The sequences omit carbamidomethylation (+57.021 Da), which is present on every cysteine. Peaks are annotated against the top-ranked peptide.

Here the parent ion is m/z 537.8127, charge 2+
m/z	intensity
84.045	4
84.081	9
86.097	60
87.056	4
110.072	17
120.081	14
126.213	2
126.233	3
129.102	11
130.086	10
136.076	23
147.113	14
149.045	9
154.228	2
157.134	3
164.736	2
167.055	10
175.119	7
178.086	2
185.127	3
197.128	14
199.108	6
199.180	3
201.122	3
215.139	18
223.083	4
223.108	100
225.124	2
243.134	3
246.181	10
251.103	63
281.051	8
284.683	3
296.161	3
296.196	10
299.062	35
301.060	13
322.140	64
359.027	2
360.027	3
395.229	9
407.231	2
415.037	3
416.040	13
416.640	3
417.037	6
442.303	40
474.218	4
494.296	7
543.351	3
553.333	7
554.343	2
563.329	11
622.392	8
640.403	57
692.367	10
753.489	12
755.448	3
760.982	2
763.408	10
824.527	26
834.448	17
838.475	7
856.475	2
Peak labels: 147.113 = y1+, 246.181 = y2+, 442.303 = y4+, 543.351 = y5+, 640.403 = y6+, 753.489 = y7+, 824.527 = y8+, 494.296 = y9++, 251.103 = b2+, 322.140 = b3+, 129.102 = y1-H2O+, 130.086 = y1-NH3+, 622.392 = y6-H2O+, 223.108 = a2+, 157.134 = int. AL-CO, 185.127 = int. AL, 197.128 = int. PV, 199.108 = int. PT, 296.161 = int. PTP, 296.196 = int. PVV, 395.229 = int. PTPV, 84.081 = K-NH3 immonium, 86.097 = L/I immonium, 136.076 = Y immonium
Peptide matches:
#1 SYALPTPVVK - confident, 99%
Mods: none; Elemental formula: C51H83N11O14; Monoisotopic mass: 1073.6121 Da; Error: -1.2 ppm; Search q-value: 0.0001; Protein's organism: Drosophila melanogaster; Precursor neutral mass: 1073.611 Da

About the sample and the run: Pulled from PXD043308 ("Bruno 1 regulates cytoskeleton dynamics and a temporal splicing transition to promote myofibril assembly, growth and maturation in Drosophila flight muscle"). The sample was taken from Drosophila melanogaster. Sample conditions: material: flight muscle. Digestion was done with trypsin. The fragmentation method was HCD, and the measurements were made on Q Exactive HF.